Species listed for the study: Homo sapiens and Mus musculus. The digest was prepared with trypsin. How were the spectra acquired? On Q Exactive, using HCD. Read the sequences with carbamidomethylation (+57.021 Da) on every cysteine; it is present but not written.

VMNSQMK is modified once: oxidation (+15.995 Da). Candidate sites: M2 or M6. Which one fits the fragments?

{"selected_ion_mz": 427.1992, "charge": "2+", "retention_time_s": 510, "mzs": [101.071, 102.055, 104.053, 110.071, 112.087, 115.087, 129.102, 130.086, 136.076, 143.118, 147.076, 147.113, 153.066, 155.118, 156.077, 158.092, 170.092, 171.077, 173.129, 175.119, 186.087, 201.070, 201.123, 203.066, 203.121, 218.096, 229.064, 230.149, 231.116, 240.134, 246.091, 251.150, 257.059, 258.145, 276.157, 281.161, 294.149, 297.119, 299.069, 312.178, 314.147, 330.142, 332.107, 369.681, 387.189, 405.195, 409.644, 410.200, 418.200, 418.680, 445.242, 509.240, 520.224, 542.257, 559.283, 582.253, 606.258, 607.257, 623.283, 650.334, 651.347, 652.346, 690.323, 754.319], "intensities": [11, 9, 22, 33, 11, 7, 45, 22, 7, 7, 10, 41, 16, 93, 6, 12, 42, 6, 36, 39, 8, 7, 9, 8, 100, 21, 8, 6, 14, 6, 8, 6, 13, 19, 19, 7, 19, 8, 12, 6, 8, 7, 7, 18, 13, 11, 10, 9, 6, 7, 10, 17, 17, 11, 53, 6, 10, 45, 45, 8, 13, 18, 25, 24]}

M6 bears the modification, and the peptide is VMNSQM[+15.9949]K. Modification at M6 explains y2 at 294.149, y4 at 509.240 and y5 at 623.283; modification at M2 does not.

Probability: 0.98
Identified fragments: 101.071: Q immonium, 104.053: M immonium, 129.102: y1-H2O, 130.086: y1-NH3, 147.113: y1, 203.121: a2, 230.149: y2-CH4SO, 231.116: b2, 294.149: y2, 330.142: int(NSQ), 445.242: y4-CH4SO, 509.240: y4, 559.283: y5-CH4SO, 606.258: y5-NH3, 623.283: y5, 690.323: y6-CH4SO, 754.319: y6